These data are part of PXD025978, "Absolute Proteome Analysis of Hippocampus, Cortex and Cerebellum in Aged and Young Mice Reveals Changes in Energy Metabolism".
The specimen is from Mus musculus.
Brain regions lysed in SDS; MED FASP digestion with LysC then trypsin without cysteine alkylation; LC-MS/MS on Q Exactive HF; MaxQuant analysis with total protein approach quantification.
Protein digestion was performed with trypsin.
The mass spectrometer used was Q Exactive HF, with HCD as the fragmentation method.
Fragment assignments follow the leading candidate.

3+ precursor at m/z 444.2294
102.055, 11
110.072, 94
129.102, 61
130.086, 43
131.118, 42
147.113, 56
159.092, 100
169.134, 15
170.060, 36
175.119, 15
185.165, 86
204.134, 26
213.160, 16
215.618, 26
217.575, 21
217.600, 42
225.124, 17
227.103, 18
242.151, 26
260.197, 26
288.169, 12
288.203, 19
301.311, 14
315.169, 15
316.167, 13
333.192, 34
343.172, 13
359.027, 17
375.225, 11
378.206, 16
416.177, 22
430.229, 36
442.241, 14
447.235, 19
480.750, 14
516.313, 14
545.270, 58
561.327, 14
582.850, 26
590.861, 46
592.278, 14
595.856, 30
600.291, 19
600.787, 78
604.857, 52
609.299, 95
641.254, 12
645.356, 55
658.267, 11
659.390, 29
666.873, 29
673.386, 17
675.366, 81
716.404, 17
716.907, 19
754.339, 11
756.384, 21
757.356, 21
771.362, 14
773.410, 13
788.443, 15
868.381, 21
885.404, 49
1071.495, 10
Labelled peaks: 147.113 = y_1, 333.192 = y_2, 447.235 = y_3, 480.750 = y_7^2, 545.270 = y_8^2, 609.299 = y_9^2, 242.151 = b_2, 771.362 = b_6, 129.102 = y_1-18, 130.086 = y_1-17, 316.167 = y_2-17, 600.291 = y_9-18^2, 600.787 = y_9-17^2, 225.124 = b_2-17, 754.339 = b_6-17, 102.055 = immonium E, 159.092 = immonium W
Peptide call: IQERDELNWK
Match probability: 0.99
Modified residues: none | Chemical formula: C58H91N17O19 | Precursor mass error: -1.0 ppm | From protein: Alpha-2-macroglobulin receptor-associated protein (Lrpap1, P55302) | Neutral mass: 1329.666 Da